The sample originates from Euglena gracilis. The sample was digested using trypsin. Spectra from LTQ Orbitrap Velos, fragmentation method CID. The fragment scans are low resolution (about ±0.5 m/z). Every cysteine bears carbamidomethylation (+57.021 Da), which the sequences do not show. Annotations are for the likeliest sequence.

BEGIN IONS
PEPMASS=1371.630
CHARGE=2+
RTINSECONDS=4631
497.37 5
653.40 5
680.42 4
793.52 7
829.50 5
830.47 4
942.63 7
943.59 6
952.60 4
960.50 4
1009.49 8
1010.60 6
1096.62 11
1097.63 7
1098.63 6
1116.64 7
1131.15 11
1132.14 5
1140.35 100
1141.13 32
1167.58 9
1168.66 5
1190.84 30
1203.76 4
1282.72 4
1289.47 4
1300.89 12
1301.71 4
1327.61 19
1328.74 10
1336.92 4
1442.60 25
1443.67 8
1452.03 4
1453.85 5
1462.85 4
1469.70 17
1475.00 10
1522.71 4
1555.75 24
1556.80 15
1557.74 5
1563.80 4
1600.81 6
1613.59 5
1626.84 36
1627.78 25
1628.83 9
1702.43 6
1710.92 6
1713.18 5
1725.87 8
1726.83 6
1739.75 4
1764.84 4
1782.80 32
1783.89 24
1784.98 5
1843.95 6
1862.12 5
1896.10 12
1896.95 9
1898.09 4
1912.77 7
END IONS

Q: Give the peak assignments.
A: 680.42 is y(6), 793.52 is y(7), 829.50 is b(9)-H2O, 942.63 is b(10)-H2O, 960.50 is b(10), 1009.49 is y(9), 1010.60 is y(9) isotope, 1096.62 is y(10), 1097.63 is y(10) isotope, 1116.64 is b(12), 1131.15 is y(22)-H2O++, 1140.35 is y(22)++, 1167.58 is y(11), 1168.66 is y(11) isotope, 1190.84 is y(23)++, 1282.72 is b(14)-H2O, 1300.89 is b(14) or y(25)++, 1327.61 is y(12), 1328.74 is y(12) isotope, 1442.60 is y(13), 1443.67 is y(13) isotope, 1555.75 is y(14), 1556.80 is y(14) isotope, 1626.84 is y(15), 1627.78 is y(15) isotope, 1725.87 is y(16), 1726.83 is y(16) isotope, 1764.84 is y(17)-H2O, 1782.80 is y(17), 1783.89 is y(17) isotope, 1896.10 is y(18), 1896.95 is y(18) isotope

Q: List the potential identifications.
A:
- AAGYTPGTQIGVALDCASSELFDEGGR: 90%

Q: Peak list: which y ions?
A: y6, y7, y9, y10, y11, y12, y13, y14, y15, y16, y17, y18, y22 and y23.

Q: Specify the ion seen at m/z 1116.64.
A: The annotation at m/z 1116.64 is b(12), which stands for the first 12 residues (AAGYTPGTQIGV), charge 1+.

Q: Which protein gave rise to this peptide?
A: phosphopyruvate hydratase (eno29, Q9LEK6), residues 284 to 310.

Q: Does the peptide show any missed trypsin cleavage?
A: There are none.